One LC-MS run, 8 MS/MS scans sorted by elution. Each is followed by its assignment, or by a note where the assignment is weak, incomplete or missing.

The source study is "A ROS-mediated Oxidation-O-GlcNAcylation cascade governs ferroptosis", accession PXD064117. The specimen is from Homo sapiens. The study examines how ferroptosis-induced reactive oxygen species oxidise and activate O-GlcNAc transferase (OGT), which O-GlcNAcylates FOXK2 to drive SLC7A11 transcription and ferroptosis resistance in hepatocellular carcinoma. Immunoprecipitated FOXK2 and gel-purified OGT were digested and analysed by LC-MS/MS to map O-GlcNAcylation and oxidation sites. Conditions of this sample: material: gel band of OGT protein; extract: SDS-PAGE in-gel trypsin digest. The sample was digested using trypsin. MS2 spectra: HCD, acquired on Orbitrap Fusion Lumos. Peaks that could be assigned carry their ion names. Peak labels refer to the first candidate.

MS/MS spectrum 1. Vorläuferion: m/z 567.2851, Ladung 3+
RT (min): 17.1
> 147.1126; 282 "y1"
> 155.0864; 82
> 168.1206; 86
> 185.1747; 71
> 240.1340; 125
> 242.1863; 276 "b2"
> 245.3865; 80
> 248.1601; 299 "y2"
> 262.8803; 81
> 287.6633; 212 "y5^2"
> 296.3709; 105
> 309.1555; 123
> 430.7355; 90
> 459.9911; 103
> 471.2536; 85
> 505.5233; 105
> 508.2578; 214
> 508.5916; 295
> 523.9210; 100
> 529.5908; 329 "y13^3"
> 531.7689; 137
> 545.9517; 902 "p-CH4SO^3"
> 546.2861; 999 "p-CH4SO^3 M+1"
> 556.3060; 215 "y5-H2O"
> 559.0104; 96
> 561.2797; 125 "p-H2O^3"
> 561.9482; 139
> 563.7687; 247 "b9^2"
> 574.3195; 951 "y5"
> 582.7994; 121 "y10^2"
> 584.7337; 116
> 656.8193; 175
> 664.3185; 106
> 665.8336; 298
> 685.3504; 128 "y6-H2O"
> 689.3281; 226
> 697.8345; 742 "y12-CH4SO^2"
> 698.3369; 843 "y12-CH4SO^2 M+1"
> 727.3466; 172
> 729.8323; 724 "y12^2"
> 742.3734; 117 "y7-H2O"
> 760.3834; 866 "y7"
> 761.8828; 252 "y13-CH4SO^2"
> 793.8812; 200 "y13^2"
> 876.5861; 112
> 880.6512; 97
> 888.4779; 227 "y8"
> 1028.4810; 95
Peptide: LKM[Oxidation]M[Oxidation]FEKGEPTQTK
Confidence: 99%
Modifications: oxidation on M3 and oxidation on M4; Molecular formula: C73H122N18O24S2; Bonds covered: 8 of 13; Protein match: LIM domain and actin-binding protein 1 (LIMA1, Q9UHB6); Protein positions: 197-210

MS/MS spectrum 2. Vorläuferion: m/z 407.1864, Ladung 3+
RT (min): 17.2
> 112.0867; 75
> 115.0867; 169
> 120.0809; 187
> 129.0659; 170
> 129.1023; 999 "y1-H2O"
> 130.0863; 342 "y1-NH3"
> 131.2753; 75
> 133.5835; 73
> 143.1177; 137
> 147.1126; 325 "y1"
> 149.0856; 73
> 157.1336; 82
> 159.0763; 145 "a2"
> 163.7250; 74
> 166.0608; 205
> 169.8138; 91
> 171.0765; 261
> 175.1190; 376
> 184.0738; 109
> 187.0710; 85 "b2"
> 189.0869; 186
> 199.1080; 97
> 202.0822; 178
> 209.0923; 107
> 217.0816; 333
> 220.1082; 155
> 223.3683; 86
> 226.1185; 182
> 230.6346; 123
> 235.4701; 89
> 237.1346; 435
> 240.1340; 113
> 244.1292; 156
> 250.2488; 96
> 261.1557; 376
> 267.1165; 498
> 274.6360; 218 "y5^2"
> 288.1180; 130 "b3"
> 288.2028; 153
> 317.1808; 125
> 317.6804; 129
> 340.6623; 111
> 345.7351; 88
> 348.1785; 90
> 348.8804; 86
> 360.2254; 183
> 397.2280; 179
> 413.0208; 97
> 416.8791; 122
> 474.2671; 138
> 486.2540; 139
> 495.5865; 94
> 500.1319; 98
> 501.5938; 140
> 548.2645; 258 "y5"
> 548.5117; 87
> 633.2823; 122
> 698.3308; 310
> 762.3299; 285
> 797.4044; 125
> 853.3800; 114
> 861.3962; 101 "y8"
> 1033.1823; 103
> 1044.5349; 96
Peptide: EGTAPSENGETK
Confidence: 90%
Modifications: none; Molecular formula: C48H78N14O23; Bonds covered: 5 of 11; Protein match: High mobility group nucleosome-binding domain-containing protein 3 (HMGN3, Q15651); Protein positions: 73-84

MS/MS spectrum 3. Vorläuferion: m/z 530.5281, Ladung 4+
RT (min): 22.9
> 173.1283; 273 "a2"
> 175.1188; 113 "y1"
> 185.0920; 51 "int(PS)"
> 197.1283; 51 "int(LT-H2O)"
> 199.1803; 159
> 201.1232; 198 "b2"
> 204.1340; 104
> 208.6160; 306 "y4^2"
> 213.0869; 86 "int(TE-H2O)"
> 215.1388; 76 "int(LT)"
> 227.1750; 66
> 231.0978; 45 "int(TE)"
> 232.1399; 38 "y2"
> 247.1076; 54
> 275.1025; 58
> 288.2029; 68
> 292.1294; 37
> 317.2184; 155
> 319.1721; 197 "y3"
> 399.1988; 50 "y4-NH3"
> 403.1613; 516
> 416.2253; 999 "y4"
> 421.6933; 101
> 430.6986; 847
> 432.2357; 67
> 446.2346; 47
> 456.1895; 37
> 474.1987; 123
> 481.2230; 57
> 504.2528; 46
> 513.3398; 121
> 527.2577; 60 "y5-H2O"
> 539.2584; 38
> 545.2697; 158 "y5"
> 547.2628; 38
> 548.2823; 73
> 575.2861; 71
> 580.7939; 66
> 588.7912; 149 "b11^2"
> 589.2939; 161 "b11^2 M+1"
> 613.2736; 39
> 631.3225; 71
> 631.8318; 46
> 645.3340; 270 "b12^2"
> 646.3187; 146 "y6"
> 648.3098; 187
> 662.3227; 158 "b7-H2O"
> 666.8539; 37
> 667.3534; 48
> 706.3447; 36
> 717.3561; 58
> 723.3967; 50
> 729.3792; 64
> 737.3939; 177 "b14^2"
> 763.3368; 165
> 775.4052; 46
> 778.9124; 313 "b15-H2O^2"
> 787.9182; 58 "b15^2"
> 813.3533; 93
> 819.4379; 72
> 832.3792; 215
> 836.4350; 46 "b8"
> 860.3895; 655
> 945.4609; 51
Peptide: VTSTGPHRPQDLALTEPSGR
Confidence: 99%
Modifications: none; Molecular formula: C89H147N29O31; Bonds covered: 10 of 19; Protein match: Inositol-trisphosphate 3-kinase B (ITPKB, P27987); Protein positions: 310-329

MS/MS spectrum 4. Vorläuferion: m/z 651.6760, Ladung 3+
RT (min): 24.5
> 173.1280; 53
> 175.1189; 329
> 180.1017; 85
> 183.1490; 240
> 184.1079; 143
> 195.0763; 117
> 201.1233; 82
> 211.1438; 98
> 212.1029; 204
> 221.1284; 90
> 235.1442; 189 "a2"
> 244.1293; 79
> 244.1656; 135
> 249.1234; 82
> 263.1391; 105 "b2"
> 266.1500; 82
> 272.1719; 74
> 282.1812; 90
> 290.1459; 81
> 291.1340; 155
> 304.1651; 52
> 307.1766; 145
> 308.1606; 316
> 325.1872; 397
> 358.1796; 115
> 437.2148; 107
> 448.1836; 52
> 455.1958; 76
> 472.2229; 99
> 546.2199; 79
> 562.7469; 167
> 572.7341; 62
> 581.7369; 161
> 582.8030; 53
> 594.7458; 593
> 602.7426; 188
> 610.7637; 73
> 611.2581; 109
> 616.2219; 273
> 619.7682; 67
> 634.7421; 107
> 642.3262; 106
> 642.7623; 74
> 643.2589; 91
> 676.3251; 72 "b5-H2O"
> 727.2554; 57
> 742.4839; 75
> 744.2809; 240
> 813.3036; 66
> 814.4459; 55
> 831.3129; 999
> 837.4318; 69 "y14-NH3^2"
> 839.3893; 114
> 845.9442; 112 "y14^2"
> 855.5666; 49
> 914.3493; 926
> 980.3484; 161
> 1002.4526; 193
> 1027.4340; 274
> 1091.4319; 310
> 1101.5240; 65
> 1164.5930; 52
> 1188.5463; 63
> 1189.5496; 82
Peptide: YVQM[Oxidation]REEASDLLLNKK
Confidence: 60%
Probable co-eluting peptide: ISVYYNEATGGK (2+), giving b2 201.12, y8 839.39, y9 1002.45, y10 1101.52, y11 1188.55

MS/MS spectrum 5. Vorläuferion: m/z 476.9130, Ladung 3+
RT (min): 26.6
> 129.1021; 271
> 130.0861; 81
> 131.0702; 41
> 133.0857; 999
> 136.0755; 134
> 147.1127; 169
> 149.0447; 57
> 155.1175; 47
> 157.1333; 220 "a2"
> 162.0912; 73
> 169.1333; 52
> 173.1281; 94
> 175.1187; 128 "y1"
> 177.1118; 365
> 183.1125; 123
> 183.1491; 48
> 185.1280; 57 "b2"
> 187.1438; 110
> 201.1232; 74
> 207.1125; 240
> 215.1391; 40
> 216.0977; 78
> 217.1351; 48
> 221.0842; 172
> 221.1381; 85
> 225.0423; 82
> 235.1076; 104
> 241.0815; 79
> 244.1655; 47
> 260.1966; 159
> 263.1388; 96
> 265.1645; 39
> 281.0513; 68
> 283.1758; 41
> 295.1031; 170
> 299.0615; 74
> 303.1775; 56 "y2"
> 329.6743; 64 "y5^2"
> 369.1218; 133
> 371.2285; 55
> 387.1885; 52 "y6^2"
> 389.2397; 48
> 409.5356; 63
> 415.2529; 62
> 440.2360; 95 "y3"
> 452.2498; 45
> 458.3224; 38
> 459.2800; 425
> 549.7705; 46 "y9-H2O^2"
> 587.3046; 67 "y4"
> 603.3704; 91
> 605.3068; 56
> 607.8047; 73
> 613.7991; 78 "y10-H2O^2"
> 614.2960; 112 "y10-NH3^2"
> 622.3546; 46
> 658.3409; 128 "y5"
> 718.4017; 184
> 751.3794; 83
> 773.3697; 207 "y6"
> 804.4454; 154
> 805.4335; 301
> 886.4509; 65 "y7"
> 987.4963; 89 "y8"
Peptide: ALQETIDAFHQR
Confidence: 99%
Modifications: none; Molecular formula: C62H97N19O20; Bonds covered: 9 of 11; Protein match: FYVE, RhoGEF and PH domain-containing protein 4 (FGD4, Q96M96); Protein positions: 515-526

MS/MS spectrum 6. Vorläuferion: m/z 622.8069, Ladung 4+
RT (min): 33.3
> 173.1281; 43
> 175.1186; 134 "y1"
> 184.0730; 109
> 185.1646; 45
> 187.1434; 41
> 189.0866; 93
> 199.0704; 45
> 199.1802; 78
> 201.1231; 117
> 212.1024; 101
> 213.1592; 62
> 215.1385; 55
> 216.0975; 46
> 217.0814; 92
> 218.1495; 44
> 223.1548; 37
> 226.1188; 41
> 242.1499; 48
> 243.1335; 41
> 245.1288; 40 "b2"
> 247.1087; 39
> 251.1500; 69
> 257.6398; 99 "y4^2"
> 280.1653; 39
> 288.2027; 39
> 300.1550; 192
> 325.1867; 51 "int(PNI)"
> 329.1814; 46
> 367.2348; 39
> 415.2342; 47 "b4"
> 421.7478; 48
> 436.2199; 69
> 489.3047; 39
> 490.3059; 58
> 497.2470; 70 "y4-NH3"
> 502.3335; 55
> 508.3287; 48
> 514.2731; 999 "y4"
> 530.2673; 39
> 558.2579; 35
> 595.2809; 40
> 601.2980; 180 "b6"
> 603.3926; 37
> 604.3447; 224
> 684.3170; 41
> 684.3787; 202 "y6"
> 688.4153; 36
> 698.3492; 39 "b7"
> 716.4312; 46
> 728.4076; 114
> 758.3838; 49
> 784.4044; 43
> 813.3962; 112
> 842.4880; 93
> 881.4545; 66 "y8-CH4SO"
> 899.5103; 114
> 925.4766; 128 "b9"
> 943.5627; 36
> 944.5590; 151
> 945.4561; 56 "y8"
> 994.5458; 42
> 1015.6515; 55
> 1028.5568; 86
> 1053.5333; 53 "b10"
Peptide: FPAVGEPNIQQYAQNM[Oxidation]GLPQNR
Confidence: 90%
Modifications: oxidation on M16; Molecular formula: C108H166N32O34S; Bonds covered: 10 of 21; Protein match: UDP-N-acetylglucosamine--peptide N-acetylglucosaminyltransferase 110 kDa subunit (OGT, O15294); Protein positions: 878-899

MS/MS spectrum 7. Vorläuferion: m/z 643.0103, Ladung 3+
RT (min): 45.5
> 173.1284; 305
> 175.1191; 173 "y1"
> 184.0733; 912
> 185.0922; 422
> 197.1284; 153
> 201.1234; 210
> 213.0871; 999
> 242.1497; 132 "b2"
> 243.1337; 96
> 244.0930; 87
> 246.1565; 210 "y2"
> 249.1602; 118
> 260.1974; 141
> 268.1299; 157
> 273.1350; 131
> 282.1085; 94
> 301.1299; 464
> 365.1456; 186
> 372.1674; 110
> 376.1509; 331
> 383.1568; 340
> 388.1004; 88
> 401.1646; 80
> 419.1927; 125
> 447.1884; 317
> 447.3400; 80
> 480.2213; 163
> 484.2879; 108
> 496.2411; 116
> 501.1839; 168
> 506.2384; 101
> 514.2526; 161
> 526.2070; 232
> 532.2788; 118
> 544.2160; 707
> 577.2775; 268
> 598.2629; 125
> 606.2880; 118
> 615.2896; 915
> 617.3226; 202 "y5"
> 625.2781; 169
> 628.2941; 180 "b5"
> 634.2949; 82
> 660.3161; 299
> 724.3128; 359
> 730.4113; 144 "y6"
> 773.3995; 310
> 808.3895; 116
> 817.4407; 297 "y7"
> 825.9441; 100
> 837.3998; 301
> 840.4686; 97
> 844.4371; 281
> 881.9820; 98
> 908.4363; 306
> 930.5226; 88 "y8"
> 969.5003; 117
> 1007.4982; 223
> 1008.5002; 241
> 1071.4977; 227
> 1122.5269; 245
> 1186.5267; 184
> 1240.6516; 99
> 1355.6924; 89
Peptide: QLEQELQQLSLELEAR
Confidence: 90%
Modifications: none; Molecular formula: C82H139N23O30; Bonds covered: 8 of 15; Protein match: Leucine zipper putative tumor suppressor 2 (LZTS2, Q9BRK4); Protein positions: 630-645

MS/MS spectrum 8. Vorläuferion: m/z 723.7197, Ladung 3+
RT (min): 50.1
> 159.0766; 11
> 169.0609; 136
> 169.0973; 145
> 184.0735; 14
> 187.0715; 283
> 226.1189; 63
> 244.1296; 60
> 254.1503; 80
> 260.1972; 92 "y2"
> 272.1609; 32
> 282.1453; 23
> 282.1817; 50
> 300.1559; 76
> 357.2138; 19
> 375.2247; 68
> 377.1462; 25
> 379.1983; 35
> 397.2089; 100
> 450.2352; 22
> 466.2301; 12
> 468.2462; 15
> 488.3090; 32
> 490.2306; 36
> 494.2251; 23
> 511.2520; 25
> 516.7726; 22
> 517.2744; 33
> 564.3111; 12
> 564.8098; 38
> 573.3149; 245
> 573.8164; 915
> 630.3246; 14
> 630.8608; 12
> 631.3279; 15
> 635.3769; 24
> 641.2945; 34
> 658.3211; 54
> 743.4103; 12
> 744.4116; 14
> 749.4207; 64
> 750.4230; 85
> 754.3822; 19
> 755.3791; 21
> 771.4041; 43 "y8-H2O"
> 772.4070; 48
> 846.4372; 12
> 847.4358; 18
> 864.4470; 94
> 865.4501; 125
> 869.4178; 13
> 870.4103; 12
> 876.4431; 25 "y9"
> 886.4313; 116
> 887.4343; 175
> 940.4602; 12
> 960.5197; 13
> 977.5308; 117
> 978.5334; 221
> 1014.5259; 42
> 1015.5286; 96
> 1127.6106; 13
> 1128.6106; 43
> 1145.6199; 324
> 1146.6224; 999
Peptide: IIEYSVYLAIQSSQAGGELK
Confidence: 60%